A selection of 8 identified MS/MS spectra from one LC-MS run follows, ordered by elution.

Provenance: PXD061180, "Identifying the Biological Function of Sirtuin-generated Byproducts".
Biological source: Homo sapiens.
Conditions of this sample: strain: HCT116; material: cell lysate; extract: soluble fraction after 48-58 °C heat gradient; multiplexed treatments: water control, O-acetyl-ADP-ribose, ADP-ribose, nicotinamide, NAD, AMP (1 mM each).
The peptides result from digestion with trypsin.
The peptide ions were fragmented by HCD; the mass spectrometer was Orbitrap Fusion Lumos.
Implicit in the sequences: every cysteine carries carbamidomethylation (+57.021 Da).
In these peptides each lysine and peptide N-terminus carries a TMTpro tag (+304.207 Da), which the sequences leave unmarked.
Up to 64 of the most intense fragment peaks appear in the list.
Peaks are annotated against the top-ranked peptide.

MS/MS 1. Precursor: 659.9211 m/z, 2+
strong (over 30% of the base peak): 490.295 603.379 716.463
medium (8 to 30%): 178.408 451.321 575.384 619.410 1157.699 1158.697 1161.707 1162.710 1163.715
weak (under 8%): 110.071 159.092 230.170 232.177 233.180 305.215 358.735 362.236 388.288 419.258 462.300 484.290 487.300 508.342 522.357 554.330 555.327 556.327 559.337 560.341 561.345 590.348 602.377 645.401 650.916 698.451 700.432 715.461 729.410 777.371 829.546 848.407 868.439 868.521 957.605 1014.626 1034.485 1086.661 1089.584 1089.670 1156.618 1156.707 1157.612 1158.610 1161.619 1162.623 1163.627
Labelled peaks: 451.321 is y1+ +K, 522.357 is y2+ +A, 619.410 is y3+ +P, 716.463 is y4+ +P, 358.735 is y4++, 829.546 is y5+ +L, 957.605 is y7+ +GA, 362.236 is b1+ +G, 419.258 is b2+ +G, 490.295 is b3+ +A, 603.379 is b4+ +L, 700.432 is b5+ +P, 868.521 is b7+ +PA, 698.451 is y4-H2O+, 462.300 is a3+, 575.384 is a4+, 650.916 is p-H2O++, 305.215 is cleaved tag
Call: GGALPPAK (99%)
Chemical formula: C48[13C]14H105N11[15N]4O15
Intensity explained: 62%

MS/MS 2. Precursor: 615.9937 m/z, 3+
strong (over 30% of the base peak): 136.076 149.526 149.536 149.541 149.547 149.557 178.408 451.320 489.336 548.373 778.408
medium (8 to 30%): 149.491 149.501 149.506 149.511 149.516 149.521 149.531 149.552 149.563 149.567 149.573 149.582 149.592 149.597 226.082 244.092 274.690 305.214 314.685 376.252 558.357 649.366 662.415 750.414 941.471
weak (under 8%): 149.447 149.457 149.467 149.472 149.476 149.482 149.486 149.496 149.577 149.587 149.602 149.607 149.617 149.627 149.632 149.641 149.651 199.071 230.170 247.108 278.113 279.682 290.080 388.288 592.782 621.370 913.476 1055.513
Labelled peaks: 451.320 is y1+ +K, 548.373 is y2+ +P, 274.690 is y2++, 662.415 is y3+ +N, 376.252 is b1+ +A, 489.336 is b2+ +I, 649.366 is b3+ +C, 778.408 is b4+ +E, 941.471 is b5+ +Y, 1055.513 is b6+ +N, 621.370 is a3+, 750.414 is a4+, 913.476 is a5+, 136.076 is Y immonium, 305.214 is cleaved tag
Call: AICEYNENPK (99%)
Chemical formula: C68[13C]14H130N16[15N]4O25S
Intensity explained: 37%

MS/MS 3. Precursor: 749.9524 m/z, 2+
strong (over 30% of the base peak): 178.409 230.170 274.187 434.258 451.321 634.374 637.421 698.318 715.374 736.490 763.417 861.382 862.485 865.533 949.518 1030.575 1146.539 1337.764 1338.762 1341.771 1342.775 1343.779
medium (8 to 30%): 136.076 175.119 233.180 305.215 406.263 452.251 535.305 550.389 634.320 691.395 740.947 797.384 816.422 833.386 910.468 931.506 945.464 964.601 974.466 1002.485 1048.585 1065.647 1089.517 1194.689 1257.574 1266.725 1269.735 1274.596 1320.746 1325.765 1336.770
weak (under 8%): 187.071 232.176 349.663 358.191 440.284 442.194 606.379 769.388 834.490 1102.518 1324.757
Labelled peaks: 451.321 is y1+ +K, 550.389 is y2+ +V, 637.421 is y3+ +S, 736.490 is y4+ +V, 865.533 is y5+ +E, 964.601 is y6+ +V, 1065.647 is y7+ +T, 434.258 is b1+ +E, 535.305 is b2+ +T, 634.374 is b3+ +V, 763.417 is b4+ +E, 862.485 is b5+ +V, 949.518 is b6+ +S, 1048.585 is b7+ +V, 931.506 is b6-H2O+, 1030.575 is b7-H2O+, 406.263 is a1+, 606.379 is a3+, 834.490 is a5+, 740.947 is p-H2O++, 305.215 is cleaved tag
Call: ETVEVSVK (99%)
Chemical formula: C54[13C]14H117N11[15N]4O21
Intensity explained: 36%

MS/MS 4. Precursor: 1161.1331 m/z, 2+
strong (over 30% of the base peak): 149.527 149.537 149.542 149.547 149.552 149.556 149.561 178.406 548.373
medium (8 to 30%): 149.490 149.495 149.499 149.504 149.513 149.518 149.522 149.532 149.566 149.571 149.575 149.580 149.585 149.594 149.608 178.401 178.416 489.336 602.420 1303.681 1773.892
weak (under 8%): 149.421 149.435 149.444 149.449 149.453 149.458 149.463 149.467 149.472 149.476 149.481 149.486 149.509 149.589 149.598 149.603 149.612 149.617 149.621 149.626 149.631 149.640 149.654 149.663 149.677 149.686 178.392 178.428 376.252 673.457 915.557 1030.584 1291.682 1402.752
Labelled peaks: 548.373 is y2+ +PK, 1291.682 is y9+, 376.252 is b1+ +A, 489.336 is b2+ +L, 602.420 is b3+ +L, 673.457 is b4+ +A, 915.557 is b6+ +NQ, 1030.584 is b7+ +D, 1303.681 is b10+ +SGE, 1402.752 is b11+ +V, 1773.892 is b14+ +QQD
Call: ALLANQDSGEVQQDPK (90%)
Chemical formula: C87[13C]14H167N23[15N]4O34
Intensity explained: 13%

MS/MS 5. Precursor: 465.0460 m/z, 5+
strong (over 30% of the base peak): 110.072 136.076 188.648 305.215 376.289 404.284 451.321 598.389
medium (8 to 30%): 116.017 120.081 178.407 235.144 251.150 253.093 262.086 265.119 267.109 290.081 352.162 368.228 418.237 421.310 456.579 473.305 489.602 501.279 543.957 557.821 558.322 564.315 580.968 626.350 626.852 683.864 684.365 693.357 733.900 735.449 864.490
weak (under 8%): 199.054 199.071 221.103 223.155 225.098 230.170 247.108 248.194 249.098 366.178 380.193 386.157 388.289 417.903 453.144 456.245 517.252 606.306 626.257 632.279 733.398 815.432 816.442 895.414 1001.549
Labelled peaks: 451.321 is y1+ +K, 598.389 is y2+ +F, 735.449 is y3+ +H, 368.228 is y3++, 864.490 is y4+ +E, 1001.549 is y5+ +H, 501.279 is y5++, 557.821 is y6++ +L, 626.350 is y7++ +H, 417.903 is y7+++, 683.864 is y8++ +D, 456.245 is y8+++, 733.398 is y9++ +V, 404.284 is b1+ +V, 564.315 is b2+ +C, 693.357 is b3+ +E, 376.289 is a1+, 223.155 is int(HL-CO), 225.098 is int(DH-CO), 249.098 is int(HE-H2O), 251.150 is int(HL), 253.093 is int(DH), 262.086 is int(CE-CO), 267.109 is int(HE), 290.081 is int(CE), 352.162 is int(VDH), 366.178 is int(DHL), 380.193 is int(LHE), 453.144 is int(CEY), 517.252 is int(HLHE), 110.072 is H immonium, 120.081 is F immonium, 136.076 is Y immonium, 305.215 is cleaved tag, 418.237 is y7+++ iso1, 456.579 is y8+++ iso1, 558.322 is y6++ iso1, 684.365 is y8++ iso1
Call: VCEYVDHLHEHFK (99%)
Chemical formula: C93[13C]14H159N23[15N]4O28S
Intensity explained: 72%

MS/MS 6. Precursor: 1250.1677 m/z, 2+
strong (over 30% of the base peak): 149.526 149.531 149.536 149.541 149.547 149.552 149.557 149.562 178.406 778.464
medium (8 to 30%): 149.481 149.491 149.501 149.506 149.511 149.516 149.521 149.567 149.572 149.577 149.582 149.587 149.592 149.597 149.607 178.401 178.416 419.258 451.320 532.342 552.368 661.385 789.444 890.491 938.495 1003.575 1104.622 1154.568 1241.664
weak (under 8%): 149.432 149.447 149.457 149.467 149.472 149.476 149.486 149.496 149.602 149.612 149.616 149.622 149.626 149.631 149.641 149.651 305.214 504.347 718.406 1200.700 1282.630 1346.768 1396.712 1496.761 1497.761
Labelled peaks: 451.320 is y1+ +K, 552.368 is y2+ +T, 778.464 is y4+ +PE, 938.495 is y5+ +C, 1154.568 is y7+ +SE, 1282.630 is y8+ +Q, 1496.761 is y10+ +TL, 419.258 is b1+ +N, 532.342 is b2+ +I, 661.385 is b3+ +E, 718.406 is b4+ +G, 789.444 is b5+ +A, 890.491 is b6+ +T, 1003.575 is b7+ +L, 1104.622 is b8+ +T, 504.347 is a2+, 1241.664 is p-NH3++, 305.214 is cleaved tag, 1497.761 is y10+ iso1
Call: NIEGATLTLQSECPETK (99%)
Chemical formula: C94[13C]14H181N23[15N]4O37S
Intensity explained: 21%

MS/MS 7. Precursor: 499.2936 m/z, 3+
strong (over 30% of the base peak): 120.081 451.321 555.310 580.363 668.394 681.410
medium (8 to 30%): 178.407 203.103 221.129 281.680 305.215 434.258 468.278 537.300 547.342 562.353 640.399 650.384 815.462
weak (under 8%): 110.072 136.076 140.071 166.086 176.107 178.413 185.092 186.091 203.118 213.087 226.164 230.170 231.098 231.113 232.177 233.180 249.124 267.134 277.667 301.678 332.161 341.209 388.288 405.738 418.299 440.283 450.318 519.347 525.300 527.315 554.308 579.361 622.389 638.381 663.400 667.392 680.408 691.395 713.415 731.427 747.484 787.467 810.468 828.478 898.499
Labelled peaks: 451.321 is y1+ +K, 226.164 is y1++, 580.363 is y2+ +E, 681.410 is y3+ +T, 341.209 is y3++, 828.478 is y4+ +F, 468.278 is b1+ +Y, 555.310 is b2+ +S, 668.394 is b3+ +I, 815.462 is b4+ +F, 562.353 is y2-H2O+, 281.680 is y2-H2O++, 663.400 is y3-H2O+, 810.468 is y4-H2O+, 405.738 is y4-H2O++, 537.300 is b2-H2O+, 650.384 is b3-H2O+, 898.499 is b5-H2O+, 440.283 is a1+, 527.315 is a2+, 640.399 is a3+, 787.467 is a4+, 203.103 is int(TE-CO), 213.087 is int(TE-H2O), 221.129 is int(FT-CO), 231.098 is int(TE), 231.113 is int(FT-H2O), 249.124 is int(FT), 120.081 is F immonium, 136.076 is Y immonium, 305.215 is cleaved tag
Call: YSIFTEK (98%)
Chemical formula: C58[13C]14H112N10[15N]4O19
Intensity explained: 83%

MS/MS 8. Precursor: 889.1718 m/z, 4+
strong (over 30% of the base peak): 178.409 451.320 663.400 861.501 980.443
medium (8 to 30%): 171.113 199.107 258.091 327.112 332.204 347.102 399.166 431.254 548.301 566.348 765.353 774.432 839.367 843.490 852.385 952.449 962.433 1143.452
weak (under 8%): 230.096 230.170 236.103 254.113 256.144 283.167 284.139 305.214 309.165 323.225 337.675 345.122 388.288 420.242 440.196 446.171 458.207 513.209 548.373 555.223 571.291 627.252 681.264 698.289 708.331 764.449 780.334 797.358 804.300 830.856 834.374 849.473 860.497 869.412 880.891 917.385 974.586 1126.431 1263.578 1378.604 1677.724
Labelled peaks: 451.320 is y1+ +K, 566.348 is y2+ +D, 663.400 is y3+ +P, 332.204 is y3++, 764.449 is y4+ +T, 861.501 is y5+ +P, 431.254 is y5++, 974.586 is y6+ +I, 420.242 is b1+ +D, 548.301 is b2+ +Q, 708.331 is b3+ +C, 765.353 is b4+ +G, 852.385 is b5+ +S, 980.443 is b6+ +Q, 1263.578 is b8+ +PW, 1378.604 is b9+ +D, 1677.724 is b12+ +NNA, 843.490 is y5-H2O+, 834.374 is b5-H2O+, 962.433 is b6-H2O+, 952.449 is a6+, 171.113 is int(AV), 199.107 is int(PT), 230.096 is int(PC-CO), 256.144 is int(PW-CO), 258.091 is int(PC), 284.139 is int(PW), 327.112 is int(PCS-H2O), 345.122 is int(PCS), 347.102 is int(CAD), 399.166 is int(PWD), 446.171 is int(VCAD), 458.207 is int(PCSL), 513.209 is int(PWDN), 571.291 is int(PCSLI), 627.252 is int(PWDNN), 698.289 is int(PWDNNA), 305.214 is cleaved tag
Call: DQCGSQPWDNNAVCADPCSLIPTPDK (99%)
Chemical formula: C137[13C]14H235N37[15N]4O51S3
Intensity explained: 70%